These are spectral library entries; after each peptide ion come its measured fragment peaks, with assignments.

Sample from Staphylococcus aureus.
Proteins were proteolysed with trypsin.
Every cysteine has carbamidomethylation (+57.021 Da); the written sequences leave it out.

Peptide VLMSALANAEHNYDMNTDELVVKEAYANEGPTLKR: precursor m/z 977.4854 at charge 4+
272.11 133 = int(MSA-H2O)
272.16 82 = int(SAL)
290.12 154 = int(MSA)
299.18 166
307.71 75 = y5^2
336.21 69 = y6^2
344.20 119 = b3
353.22 183
371.23 87
375.21 59
385.19 78
403.20 67 = int(LMSA)
431.23 84 = b4
442.26 58
460.17 65 = int(NTDE)
474.28 56
484.32 78
502.27 147 = b5
537.20 91
614.41 107 = y5
615.35 89 = b6
671.42 400 = y6
685.41 55
686.40 79 = b7
738.89 200 = y13^2
739.40 200 = y13^2+i
788.44 238 = y14^2
800.47 147 = y7
837.96 132 = y15^2
894.51 92 = y16^2
914.50 261 = y8
924.95 94
925.43 82
942.55 68
945.38 96
954.39 80
959.02 146 = y17^2
969.81 82 = y25^3
970.47 119
985.54 325 = y9
994.96 107
1005.20 55
1011.43 90
1016.54 111 = y18^2
1017.53 112
1038.55 67
1067.06 143 = y19^2
1074.51 206 = y28^3
1092.84 108
1093.20 80
1094.53 79
1096.61 62
1098.20 372 = y29^3
1099.55 83
1124.09 120 = y20^2
1130.23 92
1130.55 163
1135.89 352 = y30^3
1136.54 267
1148.61 309 = y10
1154.22 98
1159.57 227 = y31^3
1160.88 104
1166.09 104
1182.91 205
1183.57 181
1186.51 102
1188.58 687 = y32^3
1189.89 136
1190.13 93
1190.61 156
1217.92 83
1219.64 333 = y11
1221.25 94
1226.28 91
1226.59 360
1232.26 999 = y33^3
1247.11 96 = y22^2
1247.61 192 = y22^2+i
1248.13 173
1270.29 138
1274.58 94
1309.67 75
1317.56 110
1328.66 193 = y23^2
1348.70 427 = y12
1349.68 289
1385.67 215 = y24^2
1454.20 254 = y25^2
1476.78 312 = y13
1518.73 106 = y26^2
1554.71 75
1575.87 232 = y14
1576.85 186
1611.77 114
1647.29 101 = b30^2
1761.85 90
2119.91 68 = b19
2218.99 79
3468.37 69
Certainty: 99%

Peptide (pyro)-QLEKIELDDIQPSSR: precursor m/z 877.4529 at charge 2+
122.93 67
129.10 850
136.06 172
136.08 91
152.06 76
187.14 238
210.02 86
215.14 132
231.91 69
240.13 336 = int(EK-H2O)
258.14 73 = int(EK)
446.24 559 = y4
482.26 102 = b4
574.29 193 = y5
577.34 179 = b5-H2O
595.34 568 = b5
596.35 140
664.53 93
687.38 240 = y6
696.38 116
700.87 180 = y12^2
724.39 280 = b6
802.41 273 = y7
868.95 126 = precursor-NH3^2
917.44 335 = y8
983.48 208
1030.52 543 = y9
1067.51 91 = b9
1111.58 144
1141.54 176 = y10-H2O
1159.56 999 = y10
1164.65 393
1272.64 523 = y11
1394.43 88
1415.56 96
Certainty: 99%